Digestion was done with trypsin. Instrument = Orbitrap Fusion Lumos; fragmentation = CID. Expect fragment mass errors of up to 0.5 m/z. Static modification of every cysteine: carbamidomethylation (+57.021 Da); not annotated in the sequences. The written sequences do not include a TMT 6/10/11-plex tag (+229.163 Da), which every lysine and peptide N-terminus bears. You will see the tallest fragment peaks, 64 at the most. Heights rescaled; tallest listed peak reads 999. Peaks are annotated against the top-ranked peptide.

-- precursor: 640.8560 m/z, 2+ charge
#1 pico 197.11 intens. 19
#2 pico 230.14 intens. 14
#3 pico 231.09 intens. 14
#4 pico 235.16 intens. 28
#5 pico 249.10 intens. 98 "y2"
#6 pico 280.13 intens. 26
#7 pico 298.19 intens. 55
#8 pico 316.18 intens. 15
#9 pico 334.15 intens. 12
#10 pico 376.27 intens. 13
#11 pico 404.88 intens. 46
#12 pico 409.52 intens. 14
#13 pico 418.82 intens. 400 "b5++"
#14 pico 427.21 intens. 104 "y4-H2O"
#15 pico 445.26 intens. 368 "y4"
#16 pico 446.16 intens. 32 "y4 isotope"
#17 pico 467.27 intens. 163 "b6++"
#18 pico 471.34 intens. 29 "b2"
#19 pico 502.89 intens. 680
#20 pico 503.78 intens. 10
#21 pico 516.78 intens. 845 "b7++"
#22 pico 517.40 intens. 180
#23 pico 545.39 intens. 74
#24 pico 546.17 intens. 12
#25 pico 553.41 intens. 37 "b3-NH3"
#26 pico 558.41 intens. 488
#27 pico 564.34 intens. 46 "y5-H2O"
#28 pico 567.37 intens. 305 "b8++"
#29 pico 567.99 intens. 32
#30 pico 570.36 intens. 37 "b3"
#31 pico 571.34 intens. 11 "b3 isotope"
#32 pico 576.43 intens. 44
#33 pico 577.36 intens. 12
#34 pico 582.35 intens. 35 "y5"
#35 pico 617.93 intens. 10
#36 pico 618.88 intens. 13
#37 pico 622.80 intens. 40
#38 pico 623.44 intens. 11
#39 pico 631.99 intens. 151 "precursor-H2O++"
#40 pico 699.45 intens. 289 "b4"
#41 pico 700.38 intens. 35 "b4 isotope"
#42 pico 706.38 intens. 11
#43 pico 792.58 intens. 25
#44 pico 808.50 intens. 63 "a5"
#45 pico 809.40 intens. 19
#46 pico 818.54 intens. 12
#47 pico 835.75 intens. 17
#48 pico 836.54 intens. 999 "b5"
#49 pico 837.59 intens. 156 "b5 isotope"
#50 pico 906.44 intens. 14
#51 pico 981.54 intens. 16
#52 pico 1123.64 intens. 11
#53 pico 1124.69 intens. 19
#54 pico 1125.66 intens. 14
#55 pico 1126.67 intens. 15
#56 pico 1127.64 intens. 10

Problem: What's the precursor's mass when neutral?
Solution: The neutral mass is 1279.697 Da, from (m/z − 1.00728) × 2.

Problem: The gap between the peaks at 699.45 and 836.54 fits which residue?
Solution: Peak-to-peak difference 137.09; matches histidine (H), residue mass 137.06.

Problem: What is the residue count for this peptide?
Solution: 9 residues.

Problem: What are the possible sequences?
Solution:
1. LQVEHPVTE, probability 99%

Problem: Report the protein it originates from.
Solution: Propionyl-CoA carboxylase alpha chain, mitochondrial (PCCA, P05165), residues 354 to 362 (other genes whose proteins hold it: 1).